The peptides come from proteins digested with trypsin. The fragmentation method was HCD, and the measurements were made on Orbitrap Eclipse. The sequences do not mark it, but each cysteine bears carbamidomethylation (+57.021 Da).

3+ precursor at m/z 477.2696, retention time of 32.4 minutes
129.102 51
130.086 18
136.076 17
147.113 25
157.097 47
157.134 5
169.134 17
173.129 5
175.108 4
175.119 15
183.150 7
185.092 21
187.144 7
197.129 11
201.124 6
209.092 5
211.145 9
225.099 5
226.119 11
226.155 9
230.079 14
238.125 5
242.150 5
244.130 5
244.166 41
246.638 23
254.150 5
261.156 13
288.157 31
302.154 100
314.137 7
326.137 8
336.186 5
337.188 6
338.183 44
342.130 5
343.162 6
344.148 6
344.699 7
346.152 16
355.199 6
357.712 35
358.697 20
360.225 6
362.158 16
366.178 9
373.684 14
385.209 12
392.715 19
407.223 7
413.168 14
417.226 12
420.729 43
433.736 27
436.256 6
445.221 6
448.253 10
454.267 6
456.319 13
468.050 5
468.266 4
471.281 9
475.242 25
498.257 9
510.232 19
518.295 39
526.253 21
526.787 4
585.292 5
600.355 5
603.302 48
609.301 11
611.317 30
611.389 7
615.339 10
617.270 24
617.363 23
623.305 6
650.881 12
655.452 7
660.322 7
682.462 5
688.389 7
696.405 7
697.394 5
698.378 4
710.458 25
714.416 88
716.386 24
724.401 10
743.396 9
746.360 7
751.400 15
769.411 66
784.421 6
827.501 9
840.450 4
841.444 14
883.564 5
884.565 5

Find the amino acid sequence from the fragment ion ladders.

For precursor m/z 477.2696 and charge 3+: neutral mass 1428.787 Da.

Reading from the C-terminal end, the y series starts at water plus a proton (19.018):
y1 147.113: +128.095 = K
y2 261.156: +114.043 = N
y3 360.225: +99.069 = V
y5 518.295: +158.070 = possibly A + S, or G + T
y6 617.363: +99.068 = V
y7 714.416: +97.053 = P
y8 827.501: +113.085 = L/I
Gap from the last y ion to MH+: 602.29 = an unresolved gap

b-ion series, N-terminus onward, starting at 1.007 (a proton):
b2 225.099: +224.092 = possibly H + S
b3 362.158: +137.059 = H
b4 475.242: +113.084 = L/I
b5 603.302: +128.060 = Q
b6 716.386: +113.084 = L/I

What the steps support is [224.092 Da]HLQLPV[158.070 Da]VNK; they leave the rest open. Mass does not tell L from I, so L stands for either.

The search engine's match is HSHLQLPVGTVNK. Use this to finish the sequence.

HS weighs 224.091, for the gap of 224.092.
GT weighs 158.069, for the gap of 158.070.
Total: 1428.784 Da calculated, 1428.787 Da from the precursor.

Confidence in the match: almost certain
Fragment assignments: y1 = 147.113; y2 = 261.156; y3 = 360.225; y5 = 518.295; y6 = 617.363; y7 = 714.416; y7^2+ = 357.712; y8 = 827.501; b2 = 225.099; b3 = 362.158; b4 = 475.242; b4^2+ = 238.125; b5 = 603.302; b5^2+ = 302.154; b6 = 716.386; b6^2+ = 358.697; b7^2+ = 407.223; y1-18 = 129.102; y1-17 = 130.086; y2-17 = 244.130; y7-18 = 696.405; y7-17 = 697.394; b3-18 = 344.148; b5-18 = 585.292; b6-18 = 698.378; b10-18^2+ = 526.787; a6 = 688.389; int(PVG) = 254.150; int(SHL) = 338.183; int(PVGT) = 355.199; int(PVGTV) = 454.267
Likely co-fragmented peptide: KTSEVDLAKPLVK/3 at m/z 476.62, with y4 = 456.319; y6 = 655.452; b6 = 660.322; y8 = 883.564